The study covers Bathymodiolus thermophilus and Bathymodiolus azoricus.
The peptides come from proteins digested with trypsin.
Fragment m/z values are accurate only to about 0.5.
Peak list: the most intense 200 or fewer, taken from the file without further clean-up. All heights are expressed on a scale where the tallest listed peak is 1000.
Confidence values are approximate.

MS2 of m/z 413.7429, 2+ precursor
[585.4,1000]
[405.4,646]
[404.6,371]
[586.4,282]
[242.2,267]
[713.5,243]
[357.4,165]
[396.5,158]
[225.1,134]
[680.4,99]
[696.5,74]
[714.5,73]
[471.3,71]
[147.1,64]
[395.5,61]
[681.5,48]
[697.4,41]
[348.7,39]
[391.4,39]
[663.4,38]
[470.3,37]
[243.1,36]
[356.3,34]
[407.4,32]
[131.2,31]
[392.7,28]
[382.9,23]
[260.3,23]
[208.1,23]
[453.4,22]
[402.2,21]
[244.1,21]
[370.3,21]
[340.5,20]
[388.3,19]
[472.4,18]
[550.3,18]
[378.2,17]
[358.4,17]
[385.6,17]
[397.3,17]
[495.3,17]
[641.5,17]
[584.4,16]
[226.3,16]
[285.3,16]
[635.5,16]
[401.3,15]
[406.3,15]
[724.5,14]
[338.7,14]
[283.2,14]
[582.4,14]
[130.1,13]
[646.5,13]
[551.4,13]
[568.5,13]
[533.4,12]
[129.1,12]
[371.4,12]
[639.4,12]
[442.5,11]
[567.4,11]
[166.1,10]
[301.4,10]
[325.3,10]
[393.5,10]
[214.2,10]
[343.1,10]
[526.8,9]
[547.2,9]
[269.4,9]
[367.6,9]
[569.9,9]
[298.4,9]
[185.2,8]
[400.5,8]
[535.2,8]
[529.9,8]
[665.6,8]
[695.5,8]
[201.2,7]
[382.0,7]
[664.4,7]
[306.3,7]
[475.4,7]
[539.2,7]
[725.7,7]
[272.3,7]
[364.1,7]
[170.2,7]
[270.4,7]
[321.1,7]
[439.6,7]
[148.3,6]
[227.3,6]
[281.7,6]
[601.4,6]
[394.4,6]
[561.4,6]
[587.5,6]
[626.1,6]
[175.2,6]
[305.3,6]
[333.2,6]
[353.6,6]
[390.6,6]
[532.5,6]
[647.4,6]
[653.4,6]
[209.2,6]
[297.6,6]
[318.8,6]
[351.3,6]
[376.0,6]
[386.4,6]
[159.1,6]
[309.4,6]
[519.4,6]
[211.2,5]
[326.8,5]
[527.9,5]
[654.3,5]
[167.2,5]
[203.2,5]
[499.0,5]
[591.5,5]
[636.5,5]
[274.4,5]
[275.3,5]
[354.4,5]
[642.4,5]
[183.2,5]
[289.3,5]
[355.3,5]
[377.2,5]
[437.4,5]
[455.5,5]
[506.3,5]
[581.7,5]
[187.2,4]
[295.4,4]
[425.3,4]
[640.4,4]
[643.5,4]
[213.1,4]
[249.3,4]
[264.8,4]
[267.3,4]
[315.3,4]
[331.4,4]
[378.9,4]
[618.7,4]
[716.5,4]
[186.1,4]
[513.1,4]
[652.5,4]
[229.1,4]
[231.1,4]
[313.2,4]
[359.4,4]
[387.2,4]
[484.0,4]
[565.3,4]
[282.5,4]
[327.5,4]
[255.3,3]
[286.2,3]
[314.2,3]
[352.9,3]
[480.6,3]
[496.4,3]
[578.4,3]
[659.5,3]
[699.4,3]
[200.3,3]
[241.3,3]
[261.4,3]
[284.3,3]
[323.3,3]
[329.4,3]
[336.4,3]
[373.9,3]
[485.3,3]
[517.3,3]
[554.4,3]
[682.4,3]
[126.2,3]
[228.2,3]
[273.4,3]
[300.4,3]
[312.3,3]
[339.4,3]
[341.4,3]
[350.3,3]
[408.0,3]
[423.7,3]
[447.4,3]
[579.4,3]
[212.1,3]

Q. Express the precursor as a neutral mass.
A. Neutral mass: 825.471 Da; formula: (m/z − 1.00728) × 2.

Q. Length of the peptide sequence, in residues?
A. It contains 7 residues.

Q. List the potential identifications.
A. IQNNPIK
ID confidence: secure, 99%

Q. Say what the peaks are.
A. 147.1 y1, 225.1 b2-NH3, 242.2 b2, 260.3 y2, 356.3 b3, 357.4 y3 or y6++, 404.6 p-H2O++, 470.3 b4, 471.3 y4, 472.4 y4 iso1, 585.4 y5, 586.4 y5 iso1, 663.4 b6-NH3, 664.4 b6-NH3 iso1, 680.4 b6, 681.5 b6 iso1, 696.5 y6-NH3, 697.4 y6-NH3 iso1, 713.5 y6, 714.5 y6 iso1